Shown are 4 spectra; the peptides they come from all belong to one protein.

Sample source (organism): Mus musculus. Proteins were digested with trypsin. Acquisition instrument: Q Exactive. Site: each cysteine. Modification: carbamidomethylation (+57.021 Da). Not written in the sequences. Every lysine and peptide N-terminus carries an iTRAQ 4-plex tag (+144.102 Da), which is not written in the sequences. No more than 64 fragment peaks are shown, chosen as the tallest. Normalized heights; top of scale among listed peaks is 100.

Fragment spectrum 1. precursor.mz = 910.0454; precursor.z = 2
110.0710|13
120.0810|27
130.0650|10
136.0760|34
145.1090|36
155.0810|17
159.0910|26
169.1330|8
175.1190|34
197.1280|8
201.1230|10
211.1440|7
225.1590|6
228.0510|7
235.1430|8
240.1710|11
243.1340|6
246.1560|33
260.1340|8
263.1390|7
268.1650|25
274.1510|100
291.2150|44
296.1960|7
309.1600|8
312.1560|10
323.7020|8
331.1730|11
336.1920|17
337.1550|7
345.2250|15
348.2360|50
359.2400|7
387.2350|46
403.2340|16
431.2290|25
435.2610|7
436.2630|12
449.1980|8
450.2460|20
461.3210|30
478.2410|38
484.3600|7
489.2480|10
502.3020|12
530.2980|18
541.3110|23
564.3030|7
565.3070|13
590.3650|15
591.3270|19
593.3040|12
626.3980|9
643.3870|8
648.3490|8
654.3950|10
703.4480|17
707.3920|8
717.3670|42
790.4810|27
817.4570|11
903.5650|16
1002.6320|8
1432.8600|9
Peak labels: y1 = 291.2150, y2 = 348.2360, y3 = 461.3210, y4 = 590.3650, y5 = 703.4480, y6 = 790.4810, y7 = 903.5650, y8 = 1002.6320, y12 = 1432.8600, b1 = 274.1510, b2 = 387.2350, b4 = 541.3110, b5 = 654.3950, b6 = 817.4570, a1 = 246.1560, a2 = 359.2400, a5 = 626.3980, int PG = 155.0810, int LS = 201.1230, int IP = 211.1440, int YV-CO = 235.1430, int LE = 243.1340, int YV = 263.1390, int IPG = 268.1650, int PGIY = 431.2290, int PGIYV = 530.2980, int PGIYVL = 643.3870, imm Y = 136.0760, tag ion = 145.1090
Rank 1: EIPGIYVLSLEIGK 0.99

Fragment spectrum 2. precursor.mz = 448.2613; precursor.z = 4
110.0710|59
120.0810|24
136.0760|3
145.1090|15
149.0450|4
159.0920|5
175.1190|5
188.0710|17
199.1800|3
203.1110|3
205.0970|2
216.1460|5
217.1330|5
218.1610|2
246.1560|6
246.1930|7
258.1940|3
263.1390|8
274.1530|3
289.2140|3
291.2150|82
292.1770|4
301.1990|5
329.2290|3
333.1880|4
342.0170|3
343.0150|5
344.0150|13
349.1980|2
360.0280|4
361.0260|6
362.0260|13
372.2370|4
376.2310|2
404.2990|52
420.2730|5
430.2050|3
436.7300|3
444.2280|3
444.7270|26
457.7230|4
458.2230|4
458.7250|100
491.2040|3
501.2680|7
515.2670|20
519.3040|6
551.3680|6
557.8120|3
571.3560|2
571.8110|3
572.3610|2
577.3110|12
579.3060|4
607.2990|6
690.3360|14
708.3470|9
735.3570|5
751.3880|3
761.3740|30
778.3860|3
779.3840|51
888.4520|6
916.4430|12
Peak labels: y1 = 291.2150, y2 = 404.2990, y3 = 551.3680, b1 = 274.1530, b3 = 607.2990, b4 = 708.3470, b5 = 779.3840, b6 = 916.4430, b6^2 = 458.7250, b7^2 = 515.2670, b8^2 = 571.8110, b4-H2O = 690.3360, b5-H2O = 761.3740, a1 = 246.1560, a3 = 579.3060, a5 = 751.3880, a6 = 888.4520, imm H = 110.0710, imm F = 120.0810, imm W = 159.0920, tag ion = 145.1090
Rank 1: EWFTAHIIPFLK 0.99

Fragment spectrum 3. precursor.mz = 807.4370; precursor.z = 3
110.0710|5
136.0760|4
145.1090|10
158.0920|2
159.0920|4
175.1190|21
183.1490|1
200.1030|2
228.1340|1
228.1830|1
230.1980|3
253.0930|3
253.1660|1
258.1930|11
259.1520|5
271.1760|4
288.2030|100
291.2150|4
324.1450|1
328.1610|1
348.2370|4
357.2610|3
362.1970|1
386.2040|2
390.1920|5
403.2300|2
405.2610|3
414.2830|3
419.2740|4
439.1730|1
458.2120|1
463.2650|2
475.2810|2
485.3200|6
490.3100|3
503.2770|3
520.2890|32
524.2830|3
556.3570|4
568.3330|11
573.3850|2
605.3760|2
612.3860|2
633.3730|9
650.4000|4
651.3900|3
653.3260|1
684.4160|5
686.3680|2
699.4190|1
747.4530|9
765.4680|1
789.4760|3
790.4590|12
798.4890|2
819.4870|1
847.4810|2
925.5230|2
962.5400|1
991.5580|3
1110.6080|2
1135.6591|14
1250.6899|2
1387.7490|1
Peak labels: y1 = 175.1190, y4 = 524.2830, y5 = 653.3260, y6 = 925.5230, y6^2 = 463.2650, y8 = 1135.6591, y8^2 = 568.3330, y9 = 1250.6899, y10 = 1387.7490, b1 = 258.1930, b2 = 357.2610, b3 = 485.3200, b4 = 556.3570, b5 = 684.4160, b6 = 847.4810, y1-NH3 = 158.0920, a1 = 230.1980, a6 = 819.4870, int QAQ = 328.1610, int WHD = 439.1730, int PIKE = 612.3860, int PIKES = 699.4190, int PIKESV = 798.4890, imm H = 110.0710, imm Y = 136.0760, imm W = 159.0920, tag ion = 145.1090
Rank 1: LVQAQYWHDPIKESVYR 0.99

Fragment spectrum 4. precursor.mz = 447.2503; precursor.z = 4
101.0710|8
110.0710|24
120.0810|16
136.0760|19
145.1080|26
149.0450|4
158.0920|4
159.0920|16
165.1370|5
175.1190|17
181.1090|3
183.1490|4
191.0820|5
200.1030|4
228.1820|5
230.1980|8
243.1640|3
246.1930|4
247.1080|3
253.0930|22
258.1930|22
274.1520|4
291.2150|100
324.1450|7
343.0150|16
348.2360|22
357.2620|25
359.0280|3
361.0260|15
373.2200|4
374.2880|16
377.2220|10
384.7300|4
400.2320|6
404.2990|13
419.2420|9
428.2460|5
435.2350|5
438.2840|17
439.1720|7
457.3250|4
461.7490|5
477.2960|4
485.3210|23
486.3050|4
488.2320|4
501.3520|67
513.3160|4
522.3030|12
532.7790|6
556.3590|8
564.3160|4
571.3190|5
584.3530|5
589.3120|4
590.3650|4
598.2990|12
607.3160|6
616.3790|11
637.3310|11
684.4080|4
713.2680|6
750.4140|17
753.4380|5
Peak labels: y1 = 291.2150, y2 = 404.2990, y3 = 501.3520, y4 = 616.3790, y5 = 753.4380, y5^2 = 377.2220, b1 = 258.1930, b2 = 357.2620, b3 = 485.3210, b4 = 556.3590, y6-NH3^2 = 461.7490, y8-NH3^2 = 607.3160, a1 = 230.1980, a3 = 457.3250, int QA = 200.1030, int HD = 253.0930, int WH = 324.1450, int WHD = 439.1720, imm Q = 101.0710, imm H = 110.0710, imm Y = 136.0760, imm W = 159.0920, tag ion = 145.1080
Rank 1: LVQAQYWHDPIK 0.99

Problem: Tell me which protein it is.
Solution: Palmitoyl-protein thioesterase 1 (Ppt1, O88531).

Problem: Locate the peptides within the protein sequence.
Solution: EIPGIYVLSLEIGK (61-74), LVQAQYWHDPIK (180-191), LVQAQYWHDPIKESVYR (180-196), EWFTAHIIPFLK (295-306).

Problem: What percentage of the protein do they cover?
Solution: Sequence coverage is 14% (43 of 306 residues).